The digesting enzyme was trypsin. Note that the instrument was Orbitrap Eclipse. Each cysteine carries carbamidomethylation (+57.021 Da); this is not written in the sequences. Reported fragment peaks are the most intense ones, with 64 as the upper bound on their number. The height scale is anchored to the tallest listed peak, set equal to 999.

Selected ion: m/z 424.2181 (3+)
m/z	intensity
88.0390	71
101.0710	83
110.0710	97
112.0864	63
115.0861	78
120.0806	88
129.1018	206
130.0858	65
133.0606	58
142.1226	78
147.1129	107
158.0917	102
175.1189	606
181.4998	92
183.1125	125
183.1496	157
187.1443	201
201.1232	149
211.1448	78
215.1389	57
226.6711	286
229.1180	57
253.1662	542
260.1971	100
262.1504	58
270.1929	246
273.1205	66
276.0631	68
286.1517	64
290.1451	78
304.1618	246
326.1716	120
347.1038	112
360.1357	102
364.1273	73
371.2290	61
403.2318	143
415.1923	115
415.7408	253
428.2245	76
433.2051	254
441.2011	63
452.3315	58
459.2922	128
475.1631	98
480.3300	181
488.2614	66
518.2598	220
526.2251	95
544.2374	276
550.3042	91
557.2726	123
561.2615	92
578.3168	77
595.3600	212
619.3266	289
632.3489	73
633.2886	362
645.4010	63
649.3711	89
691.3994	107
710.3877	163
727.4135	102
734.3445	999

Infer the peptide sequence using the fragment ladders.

With a charge of 3+, the precursor at m/z 424.2181 amounts to 1269.632 Da as a neutral molecule.

y fragments, read from the C-terminus, starting with one water and one proton (19.018):
y1 175.1189: +156.1011 = R
y2 304.1618: +129.0429 = E
y3 433.2051: +129.0433 = E
y4 561.2615: +128.0564 = Q
The whole peptide (MH+) lies 709.38 above the last y ion, matching a gap, not read here

We read the b series from the N-terminus, starting from a proton (1.007):
b2 270.1929: +269.1856 = a gap (could be L/I + R, in either order)
b4 480.3300: +210.1371 = a gap (could be L/I + P, in either order)
b5 595.3600: +115.0300 = D
b6 710.3877: +115.0277 = D

Together the steps give <269.1856><210.1371>DDQEER, with each open stretch written as its mass.

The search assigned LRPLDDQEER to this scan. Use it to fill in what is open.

269.1856 Da is LR, whose residues add up to 269.185.
210.1371 Da is PL, whose residues add up to 210.137.
The whole peptide comes to 1269.631 Da, against 1269.632 measured.

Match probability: 99%
Assigned peaks:
175.12	y1
253.17	b2-NH3
544.24	y4-NH3
433.21	y3
270.19	b2
304.16	y2
595.36	b5
480.33	b4
710.39	b6
326.17	internal PLD
415.19	y3-H2O
158.09	y1-NH3
561.26	y4
101.07	Q immonium
88.04	D immonium
286.15	y2-H2O
112.09	R-NH3 immonium
441.20	internal PLDD
452.33	a4